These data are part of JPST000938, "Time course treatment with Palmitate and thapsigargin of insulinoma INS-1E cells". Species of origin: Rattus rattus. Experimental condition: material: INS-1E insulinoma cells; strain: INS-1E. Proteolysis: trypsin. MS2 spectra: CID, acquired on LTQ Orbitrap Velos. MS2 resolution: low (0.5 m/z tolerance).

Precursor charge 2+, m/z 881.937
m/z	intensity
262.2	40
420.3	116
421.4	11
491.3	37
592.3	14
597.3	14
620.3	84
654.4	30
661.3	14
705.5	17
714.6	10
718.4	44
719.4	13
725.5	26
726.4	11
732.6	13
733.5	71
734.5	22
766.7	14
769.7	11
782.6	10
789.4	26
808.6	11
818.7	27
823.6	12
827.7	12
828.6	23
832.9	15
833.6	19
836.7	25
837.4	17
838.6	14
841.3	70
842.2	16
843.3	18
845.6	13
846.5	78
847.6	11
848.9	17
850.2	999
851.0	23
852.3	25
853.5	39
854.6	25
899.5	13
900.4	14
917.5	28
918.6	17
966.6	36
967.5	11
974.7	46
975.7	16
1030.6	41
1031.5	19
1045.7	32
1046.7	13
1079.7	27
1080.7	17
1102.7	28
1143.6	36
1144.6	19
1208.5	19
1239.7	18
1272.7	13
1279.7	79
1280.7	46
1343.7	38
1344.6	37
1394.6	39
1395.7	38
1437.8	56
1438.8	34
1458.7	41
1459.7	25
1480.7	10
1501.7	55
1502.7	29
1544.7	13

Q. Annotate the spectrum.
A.
  262.2 y2
  661.3 y5
  718.4 y6
  789.4 y7
  917.5 y8
  1030.6 y9
  1143.6 y10
  1343.7 y12
  420.3 b1
  491.3 b2
  620.3 b3
  733.5 b4
  846.5 b5
  974.7 b6
  1045.7 b7
  1102.7 b8
  1239.7 b9
  1501.7 b11
  828.6 b5-H2O
  818.7 a5
  421.4 b1 iso1
  719.4 y6 iso1
  734.5 b4 iso1
  847.6 b5 iso1
  918.6 y8 iso1
  975.7 b6 iso1
  1031.5 y9 iso1
  1046.7 b7 iso1
  1144.6 y10 iso1
  1344.6 y12 iso1
  1502.7 b11 iso1

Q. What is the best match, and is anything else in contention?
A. [+304.2054]-DAELIQAGHM[+15.9949]DSR (confidence 0.99)

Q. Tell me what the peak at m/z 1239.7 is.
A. m/z 1239.7 represents b9, namely the first 9 residues (DAELIQAGH), charge 1+.

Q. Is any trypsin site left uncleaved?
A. Missed sites: 0.